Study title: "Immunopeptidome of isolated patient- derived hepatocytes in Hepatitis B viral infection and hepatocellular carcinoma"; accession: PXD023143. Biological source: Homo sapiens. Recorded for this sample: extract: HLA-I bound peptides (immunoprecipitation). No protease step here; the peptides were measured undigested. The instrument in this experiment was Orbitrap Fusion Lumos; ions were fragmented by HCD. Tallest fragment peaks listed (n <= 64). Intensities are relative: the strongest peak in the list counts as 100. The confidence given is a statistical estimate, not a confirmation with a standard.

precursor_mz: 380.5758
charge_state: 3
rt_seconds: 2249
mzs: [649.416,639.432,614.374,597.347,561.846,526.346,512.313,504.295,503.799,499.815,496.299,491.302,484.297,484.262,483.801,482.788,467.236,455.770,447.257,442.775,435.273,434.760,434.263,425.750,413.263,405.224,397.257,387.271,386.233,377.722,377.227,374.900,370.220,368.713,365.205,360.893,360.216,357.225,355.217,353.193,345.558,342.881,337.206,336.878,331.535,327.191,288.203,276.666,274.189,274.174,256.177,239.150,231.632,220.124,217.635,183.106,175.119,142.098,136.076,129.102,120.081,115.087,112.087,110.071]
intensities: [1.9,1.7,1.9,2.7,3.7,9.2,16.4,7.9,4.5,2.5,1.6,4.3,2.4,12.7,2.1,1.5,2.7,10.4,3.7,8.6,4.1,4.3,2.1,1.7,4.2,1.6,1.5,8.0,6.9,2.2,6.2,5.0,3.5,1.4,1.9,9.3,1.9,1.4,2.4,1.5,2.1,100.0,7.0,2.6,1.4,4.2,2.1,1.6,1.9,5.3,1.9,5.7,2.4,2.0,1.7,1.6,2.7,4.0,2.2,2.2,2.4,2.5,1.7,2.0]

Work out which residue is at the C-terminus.
L/I (leucine or isoleucine).

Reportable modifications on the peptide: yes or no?
None.

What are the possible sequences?
VRNNLRVRL, 0.99

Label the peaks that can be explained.
y2 288.203 | y3 387.271 | y7^2 442.775 | b2 256.177 | b3 370.220 | b4 484.262 | b5 597.347 | b6^2 377.227 | y4-17 526.346 | y5-17 639.432 | y7-17^2 434.263 | y8-17^2 512.313 | b2-17 239.150 | b2-17^2 120.081 | b3-17 353.193 | b4-17 467.236 | b6-17^2 368.713 | b8-17^2 496.299 | precursor-17^3 374.900 | imm(R-17) 112.087

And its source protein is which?
Transitional endoplasmic reticulum ATPase (VCP, P55072), residues 88 to 96.